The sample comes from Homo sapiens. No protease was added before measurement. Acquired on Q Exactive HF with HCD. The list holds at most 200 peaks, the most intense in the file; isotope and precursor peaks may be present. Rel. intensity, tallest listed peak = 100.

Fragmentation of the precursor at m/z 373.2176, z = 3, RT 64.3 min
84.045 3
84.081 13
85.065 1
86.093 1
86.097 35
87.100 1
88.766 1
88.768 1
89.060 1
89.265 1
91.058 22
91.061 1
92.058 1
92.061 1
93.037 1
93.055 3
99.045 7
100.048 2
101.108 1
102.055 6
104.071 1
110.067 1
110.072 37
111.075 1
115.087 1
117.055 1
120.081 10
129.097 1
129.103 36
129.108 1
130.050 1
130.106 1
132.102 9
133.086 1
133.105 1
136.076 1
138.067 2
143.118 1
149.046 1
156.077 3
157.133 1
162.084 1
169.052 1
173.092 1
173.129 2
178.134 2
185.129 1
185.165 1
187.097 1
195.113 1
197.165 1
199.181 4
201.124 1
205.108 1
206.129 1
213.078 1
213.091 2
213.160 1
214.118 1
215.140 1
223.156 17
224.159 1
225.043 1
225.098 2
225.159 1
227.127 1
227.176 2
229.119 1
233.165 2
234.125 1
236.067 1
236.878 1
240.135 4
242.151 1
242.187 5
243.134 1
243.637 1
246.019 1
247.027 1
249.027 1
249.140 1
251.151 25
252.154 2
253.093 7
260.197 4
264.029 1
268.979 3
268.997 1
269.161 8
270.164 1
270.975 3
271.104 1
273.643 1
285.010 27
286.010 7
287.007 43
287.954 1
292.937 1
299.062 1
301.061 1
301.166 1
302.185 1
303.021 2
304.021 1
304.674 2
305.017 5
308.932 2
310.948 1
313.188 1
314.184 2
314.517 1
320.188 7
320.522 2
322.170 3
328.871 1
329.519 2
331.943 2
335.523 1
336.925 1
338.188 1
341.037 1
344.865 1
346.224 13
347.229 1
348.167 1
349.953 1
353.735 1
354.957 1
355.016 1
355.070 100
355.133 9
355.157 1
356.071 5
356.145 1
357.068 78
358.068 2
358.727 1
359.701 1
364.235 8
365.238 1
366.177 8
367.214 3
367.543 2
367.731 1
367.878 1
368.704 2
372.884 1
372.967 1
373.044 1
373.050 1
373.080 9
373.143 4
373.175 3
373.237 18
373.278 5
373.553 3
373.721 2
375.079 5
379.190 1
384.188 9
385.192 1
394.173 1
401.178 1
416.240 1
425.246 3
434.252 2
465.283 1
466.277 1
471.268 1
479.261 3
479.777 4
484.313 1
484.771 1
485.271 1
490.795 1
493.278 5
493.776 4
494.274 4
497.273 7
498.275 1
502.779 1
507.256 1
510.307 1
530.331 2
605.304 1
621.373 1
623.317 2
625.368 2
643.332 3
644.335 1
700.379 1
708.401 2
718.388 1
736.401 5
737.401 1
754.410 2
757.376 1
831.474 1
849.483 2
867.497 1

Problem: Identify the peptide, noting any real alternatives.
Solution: HLLEKIDHL (confidence 99%)

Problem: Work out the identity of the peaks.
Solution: 84.045 -> immonium E-H2O, 84.081 -> immonium K-NH3, 86.097 -> immonium L/I, 87.100 -> immonium L/I isotope, 101.108 -> immonium K, 102.055 -> immonium E, 110.072 -> immonium H, 111.075 -> immonium H isotope, 132.102 -> y1, 133.105 -> y1 isotope, 223.156 -> a2, 224.159 -> a2 isotope, 240.135 -> y4-H2O++, 249.140 -> y4++, 251.151 -> b2, 252.154 -> b2 isotope, 269.161 -> y2, 270.164 -> y2 isotope, 302.185 -> b5-H2O++, 304.674 -> y5-NH3++, 313.188 -> y5++, 346.224 -> b3-H2O, 347.229 -> b3-H2O isotope, 358.727 -> b6-H2O++, 364.235 -> b3, 365.238 -> b3 isotope, 366.177 -> y3-H2O, 367.214 -> precursor-H2O+++, 367.543 -> precursor-NH3+++, 367.731 -> b6++, 367.878 -> precursor-NH3+++ isotope, 368.704 -> y6-H2O++, 384.188 -> y3, 385.192 -> y3 isotope, 416.240 -> b7-H2O++, 425.246 -> b7++, 434.252 -> y7++, 465.283 -> a4, 479.261 -> y4-H2O, 484.313 -> int LLEK, 484.771 -> b8-H2O++, 485.271 -> b8-H2O++ isotope, 490.795 -> y8++, 493.278 -> b4, 494.274 -> int KIDH, 497.273 -> y4, 498.275 -> y4 isotope, 621.373 -> b5, 625.368 -> y5, 736.401 -> y6-H2O, 737.401 -> y6-H2O isotope, 754.410 -> y6, 831.474 -> b7-H2O, 849.483 -> b7, 867.497 -> y7

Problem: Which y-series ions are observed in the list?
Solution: y1, y2, y3, y4, y5, y6, y7 and y8.

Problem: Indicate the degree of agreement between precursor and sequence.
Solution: From the calculated m/z, 373.2170, an error of +1.6 ppm follows.